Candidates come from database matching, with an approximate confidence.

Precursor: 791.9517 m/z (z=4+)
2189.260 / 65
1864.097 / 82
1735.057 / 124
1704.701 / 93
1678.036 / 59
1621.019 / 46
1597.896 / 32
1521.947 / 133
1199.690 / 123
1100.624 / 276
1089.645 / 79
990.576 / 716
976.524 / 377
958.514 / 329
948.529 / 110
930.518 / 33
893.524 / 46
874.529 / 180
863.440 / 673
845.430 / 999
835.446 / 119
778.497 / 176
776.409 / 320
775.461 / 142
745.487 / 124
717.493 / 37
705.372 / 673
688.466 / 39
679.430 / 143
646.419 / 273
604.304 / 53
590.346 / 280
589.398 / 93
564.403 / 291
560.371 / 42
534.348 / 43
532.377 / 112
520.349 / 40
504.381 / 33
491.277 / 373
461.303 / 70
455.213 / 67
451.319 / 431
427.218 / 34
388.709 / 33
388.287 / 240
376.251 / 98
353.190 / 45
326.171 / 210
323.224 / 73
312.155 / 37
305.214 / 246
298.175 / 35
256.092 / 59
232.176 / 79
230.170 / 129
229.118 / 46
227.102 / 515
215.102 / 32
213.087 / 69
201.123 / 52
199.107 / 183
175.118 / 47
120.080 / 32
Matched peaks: 451.32 -> y1 +K(+304.21), 564.40 -> y2 +I, 679.43 -> y3 +D, 778.50 -> y4 +V, 893.52 -> y5 +D, 990.58 -> y6 +P, 1089.65 -> y7 +V, 1521.95 -> y8 +K(+304.21), 1621.02 -> y9 +V, 1678.04 -> y10 +G, 1735.06 -> y11 +G, 1864.10 -> y12 +E, 2189.26 -> y15 +PEV, 930.52 -> y21^3+, 376.25 -> b1 +(+304.21)-A, 491.28 -> b2 +D, 590.35 -> b3 +V, 705.37 -> b4 +D, 776.41 -> b5 +A, 863.44 -> b6 +S, 976.52 -> b7 +L, 845.43 -> b6-H2O, 958.51 -> b7-H2O, 835.45 -> a6, 948.53 -> a7, 199.11 -> int PE-CO, 201.12 -> int SL, 213.09 -> int PD, 215.10 -> int DV, 227.10 -> int PE, 229.12 -> int EV, 298.18 -> int SLP, 312.16 -> int VPD, 326.17 -> int PEV, 427.22 -> int SLPE, 455.21 -> int PEVE, 504.38 -> int VK(+304.21)-CO, 532.38 -> int VK(+304.21), 589.40 -> int GVK(+304.21), 646.42 -> int GGVK(+304.21), 688.47 -> int GVK(+304.21)V, 305.21 -> cleaved tag
Leading candidate: (+304.21)-ADVDASLPEVEGGVK(+304.21)VPDVDIK(+304.21)
Match confidence: very strong
Chemical formula: C122[13C]21H237N27[15N]6O45 | Precursor error: -0.7 ppm | Bonds covered: 19 of 21 | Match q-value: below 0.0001 | Protein: AHNAK nucleoprotein (Ahnak, E9Q616) | Species: Mus musculus | Precursor neutral mass: 3163.778 Da | Residues the ladder does not order: P8-V10

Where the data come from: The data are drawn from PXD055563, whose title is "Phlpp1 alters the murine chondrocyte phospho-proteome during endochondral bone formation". Sample organism: Mus musculus. Conditions of this sample: material: chondrocytes; extract: total protein (unenriched); fraction: 09. Digestion of the proteins employed trypsin. Which instrument? Orbitrap Fusion Lumos.